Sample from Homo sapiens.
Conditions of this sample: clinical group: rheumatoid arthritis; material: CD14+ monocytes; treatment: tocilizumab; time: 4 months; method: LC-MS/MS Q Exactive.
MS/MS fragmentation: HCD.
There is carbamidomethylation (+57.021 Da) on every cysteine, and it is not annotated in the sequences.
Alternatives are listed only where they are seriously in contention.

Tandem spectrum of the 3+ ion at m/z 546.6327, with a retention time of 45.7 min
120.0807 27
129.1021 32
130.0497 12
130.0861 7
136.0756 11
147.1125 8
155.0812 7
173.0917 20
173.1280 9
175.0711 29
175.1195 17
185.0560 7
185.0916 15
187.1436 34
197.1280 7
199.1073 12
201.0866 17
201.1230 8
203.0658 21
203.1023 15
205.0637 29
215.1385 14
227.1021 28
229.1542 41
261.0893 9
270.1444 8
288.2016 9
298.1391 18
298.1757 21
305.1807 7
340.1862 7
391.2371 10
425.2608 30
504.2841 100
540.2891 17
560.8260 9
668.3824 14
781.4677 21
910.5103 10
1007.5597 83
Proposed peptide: DSLTTIPELKDHLR [near certain]
Mods: none
Precursor error: -1.3 ppm
Explained intensity: 68%
Taxon: Homo sapiens
Residues whose order the peaks leave open: D1-S2, L3-T5
Labelled peaks:
120.0807 27 ?
129.1021 32 ?
130.0497 12 ?
130.0861 7 ?
136.0756 11 ?
147.1125 8 ?
155.0812 7 ?
173.0917 20 ?
173.1280 9 int SL-CO
175.0711 29 a2+
175.1195 17 y1+
185.0560 7 b2-H2O+
185.0916 15 int TT-H2O
187.1436 34 int LT-CO
197.1280 7 int LT-H2O
199.1073 12 int PE-CO
201.0866 17 ?
201.1230 8 int SL
203.0658 21 b2+
203.1023 15 int TT
205.0637 29 ?
215.1385 14 int LT
227.1021 28 int PE
229.1542 41 ?
261.0893 9 ?
270.1444 8 ?
288.2016 9 y2+
298.1391 18 b3-H2O+
298.1757 21 ?
305.1807 7 ?
340.1862 7 int IPE
391.2371 10 y6++
425.2608 30 y3+
504.2841 100 y8++
540.2891 17 y4+
560.8260 9 y9++
668.3824 14 y5+
781.4677 21 y6+
910.5103 10 y7+
1007.5597 83 y8+